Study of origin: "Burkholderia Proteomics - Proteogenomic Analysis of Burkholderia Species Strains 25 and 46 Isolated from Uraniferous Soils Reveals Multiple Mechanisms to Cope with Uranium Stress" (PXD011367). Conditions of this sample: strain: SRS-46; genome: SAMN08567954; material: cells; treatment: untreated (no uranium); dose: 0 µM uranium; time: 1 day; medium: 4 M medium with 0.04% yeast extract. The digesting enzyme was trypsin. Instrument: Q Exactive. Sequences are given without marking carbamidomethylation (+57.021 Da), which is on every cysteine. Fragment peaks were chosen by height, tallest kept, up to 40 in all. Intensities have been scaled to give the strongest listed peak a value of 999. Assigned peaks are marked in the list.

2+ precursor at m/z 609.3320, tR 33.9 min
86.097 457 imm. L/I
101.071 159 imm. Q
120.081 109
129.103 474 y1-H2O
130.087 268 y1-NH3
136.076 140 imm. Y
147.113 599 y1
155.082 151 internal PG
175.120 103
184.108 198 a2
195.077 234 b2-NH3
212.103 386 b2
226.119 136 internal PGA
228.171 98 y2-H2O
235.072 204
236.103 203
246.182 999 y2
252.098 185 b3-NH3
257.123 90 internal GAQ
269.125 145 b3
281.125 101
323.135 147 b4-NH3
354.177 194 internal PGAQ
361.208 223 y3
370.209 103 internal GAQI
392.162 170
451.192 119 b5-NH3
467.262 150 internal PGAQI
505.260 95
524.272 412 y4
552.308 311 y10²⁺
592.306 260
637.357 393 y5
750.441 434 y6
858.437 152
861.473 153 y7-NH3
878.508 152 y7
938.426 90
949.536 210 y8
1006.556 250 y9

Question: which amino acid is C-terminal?
Lysine (K)

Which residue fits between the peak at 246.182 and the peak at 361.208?
They sit 115.026 apart, and that matches aspartate (D) (residue mass 115.027).

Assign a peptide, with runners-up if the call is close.
NPGAQIIYDVK
Match confidence: very strong, 99%

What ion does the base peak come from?
The ion at m/z 246.182 is y2, corresponding to the last 2 residues (VK), charge 1+.

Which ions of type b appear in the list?
b2 and b3.

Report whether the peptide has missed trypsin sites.
No missed sites.